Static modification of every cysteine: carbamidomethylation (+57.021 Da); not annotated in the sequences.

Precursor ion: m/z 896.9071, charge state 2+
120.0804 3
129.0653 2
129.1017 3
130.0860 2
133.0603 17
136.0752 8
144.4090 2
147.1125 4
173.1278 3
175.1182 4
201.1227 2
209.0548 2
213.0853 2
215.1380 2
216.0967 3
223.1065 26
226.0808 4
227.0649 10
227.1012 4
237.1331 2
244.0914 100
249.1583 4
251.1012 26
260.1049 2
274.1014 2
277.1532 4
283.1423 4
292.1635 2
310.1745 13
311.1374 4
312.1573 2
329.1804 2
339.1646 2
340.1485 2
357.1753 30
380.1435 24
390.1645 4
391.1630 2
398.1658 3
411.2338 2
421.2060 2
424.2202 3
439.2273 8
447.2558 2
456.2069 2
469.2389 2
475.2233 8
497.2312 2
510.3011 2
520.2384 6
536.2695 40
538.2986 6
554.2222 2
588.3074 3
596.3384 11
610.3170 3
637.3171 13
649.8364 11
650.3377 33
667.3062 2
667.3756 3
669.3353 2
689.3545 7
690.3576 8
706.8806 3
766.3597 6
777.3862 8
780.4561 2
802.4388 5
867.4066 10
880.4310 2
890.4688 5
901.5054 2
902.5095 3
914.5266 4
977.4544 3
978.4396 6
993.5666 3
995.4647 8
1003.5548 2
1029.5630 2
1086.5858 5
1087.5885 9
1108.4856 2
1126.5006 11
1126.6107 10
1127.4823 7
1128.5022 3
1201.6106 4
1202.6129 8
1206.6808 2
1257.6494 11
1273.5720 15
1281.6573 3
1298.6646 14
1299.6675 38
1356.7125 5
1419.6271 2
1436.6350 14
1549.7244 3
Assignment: DQIYFMQTETPEYK
Conf.: almost certain, 99%
Chemical formula: C81H117N17O27S | Calculated monoisotopic mass: 1791.8026 Da | Explained intensity: 47% | Precursor neutral mass: 1791.800 Da
Assigned peaks: {"b2": 244.09, "y4": 536.27, "b3": 357.18, "y10": 1273.57, "y11": 1436.64, "y2": 310.17, "y5": 637.32, "y9": 1126.50, "y7": 867.41, "b2-NH3": 227.06, "imm(Y)": 136.08, "y8": 995.46, "b4": 520.24, "y8-NH3": 978.44, "y6": 766.36, "b2-H2O": 226.08, "int(PE)": 227.10, "int(IY)": 277.15, "y1": 147.11, "int(IY-CO)": 249.16, "int(YF)": 311.14, "int(PEY)": 390.16, "int(YF-CO)": 283.14, "a2": 216.10, "y1-H2O": 129.10, "y8-H2O": 977.45, "y12": 1549.72, "imm(F)": 120.08, "int(IYF)": 424.22, "int(MQ)": 260.10, "b5": 667.31, "y3-H2O": 421.21, "b3-NH3": 340.15, "a3": 329.18, "y1-NH3": 130.09, "y2-H2O": 292.16, "y9-H2O": 1108.49, "b3-H2O": 339.16}
Probable second peptide in the scan: SISGEINVNVIAPPSAPK, charge 2, m/z 896.99; its peaks: b2 201.12, y6 596.34, y7 667.38, y8 780.46, y10 993.57, b11 1126.61, y12 1206.68

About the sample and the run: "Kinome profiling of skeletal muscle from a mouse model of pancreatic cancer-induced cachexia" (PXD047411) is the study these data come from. The sample was obtained from Mus musculus. The sample: strain: C57BL/6J; material: quadriceps muscle; extract: multiplexed kinase inhibitor bead enrichment. Digest: trypsin. Spectra were recorded on Q Exactive HF using HCD fragmentation.